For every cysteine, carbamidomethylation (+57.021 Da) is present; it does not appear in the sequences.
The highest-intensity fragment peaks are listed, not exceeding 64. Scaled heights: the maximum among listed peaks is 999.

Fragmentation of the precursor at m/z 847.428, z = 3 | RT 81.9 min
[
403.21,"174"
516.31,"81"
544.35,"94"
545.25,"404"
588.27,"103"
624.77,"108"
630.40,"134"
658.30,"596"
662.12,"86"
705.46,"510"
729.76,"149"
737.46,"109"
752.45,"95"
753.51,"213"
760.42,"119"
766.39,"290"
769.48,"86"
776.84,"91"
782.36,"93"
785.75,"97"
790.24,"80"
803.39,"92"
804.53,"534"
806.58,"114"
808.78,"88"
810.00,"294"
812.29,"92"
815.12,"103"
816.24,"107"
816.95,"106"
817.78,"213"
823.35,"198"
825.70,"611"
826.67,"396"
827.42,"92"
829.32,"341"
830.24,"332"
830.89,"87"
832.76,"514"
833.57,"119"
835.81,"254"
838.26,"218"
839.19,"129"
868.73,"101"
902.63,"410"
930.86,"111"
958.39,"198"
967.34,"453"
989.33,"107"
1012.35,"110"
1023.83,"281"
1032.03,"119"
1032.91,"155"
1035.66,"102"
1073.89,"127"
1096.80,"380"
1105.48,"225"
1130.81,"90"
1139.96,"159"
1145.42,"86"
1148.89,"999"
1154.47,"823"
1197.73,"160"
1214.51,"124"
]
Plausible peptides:
1. IMSYIEIGKQEGRLVSGGTGDDSK (99%)
Elemental formula: C107H178N30O39S
Matched intensity: 36%
Protein: 1-pyrroline-5-carboxylate dehydrogenase 2 (putC, P94391)
Organism: Bacillus subtilis
Residues whose order the peaks leave open: I1-M2, S3-Y4, I7-G8, K9-E11, G12-V15, S16-D21
Matched peaks:
y(16) 3+ 545.25
y(13) 2+ 624.77
y(15) 2+ or b(13) 2+ 753.51
b(14) 2+ or y(23) 3+ 810.00
y(16) 2+ 817.78
y(9) 823.35
y(18) 2+ 902.63
y(19) 2+ 967.34
y(20) 2+ 1023.83
b(9) or y(11) 1035.66
b(21) 2+ 1096.80
y(22) 2+ 1148.89
b(22) 2+ 1154.47
b(23) 2+ 1197.73

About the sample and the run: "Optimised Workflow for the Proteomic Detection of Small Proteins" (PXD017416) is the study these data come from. Organism(s): Bacillus subtilis subsp. subtilis str. 168. Sample details: strain: 168 trp+; material: cells; extract: Lys-C digest; method: LTQ Orbitrap Elite, CID. Spectra were acquired by CID fragmentation. Fragment tolerance: 0.5 m/z.